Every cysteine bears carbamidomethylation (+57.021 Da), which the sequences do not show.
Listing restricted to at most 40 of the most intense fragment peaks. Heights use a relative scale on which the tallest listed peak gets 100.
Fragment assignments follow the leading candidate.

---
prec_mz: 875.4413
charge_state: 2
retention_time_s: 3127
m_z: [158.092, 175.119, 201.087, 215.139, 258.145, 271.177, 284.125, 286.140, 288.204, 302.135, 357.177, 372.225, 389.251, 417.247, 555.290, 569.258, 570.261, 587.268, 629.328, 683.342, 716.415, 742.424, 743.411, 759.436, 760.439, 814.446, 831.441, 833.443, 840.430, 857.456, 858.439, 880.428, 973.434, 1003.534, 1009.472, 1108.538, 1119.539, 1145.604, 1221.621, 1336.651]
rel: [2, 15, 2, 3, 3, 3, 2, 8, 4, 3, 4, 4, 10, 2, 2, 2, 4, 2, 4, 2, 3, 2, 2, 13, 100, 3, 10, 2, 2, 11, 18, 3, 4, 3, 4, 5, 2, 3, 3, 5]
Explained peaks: y1 +R = 175.12, y2 +I = 288.20, y3 +E = 417.25, y5 +PD = 629.33, y7 +NH = 880.43, y8 +E = 1009.47, y9 +V = 1108.54, y10 +I = 1221.62, y11 +D = 1336.65, y1-NH3 = 158.09, y2-NH3 = 271.18
Assignment: KDAVDIVENHPDEIR
Estimated probability: 99%
Modifications: none | Molecular formula: C74H120N22O27 | Calculated mass: 1748.8693 Da | Mass error: -0.7 ppm | Bonds covered: 9 of 14 | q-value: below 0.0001 | Protein: Uncharacterized protein (g.31530, A0A1B6GWY4)

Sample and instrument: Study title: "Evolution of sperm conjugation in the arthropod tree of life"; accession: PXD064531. The protease used was trypsin. Run on Orbitrap Fusion Lumos.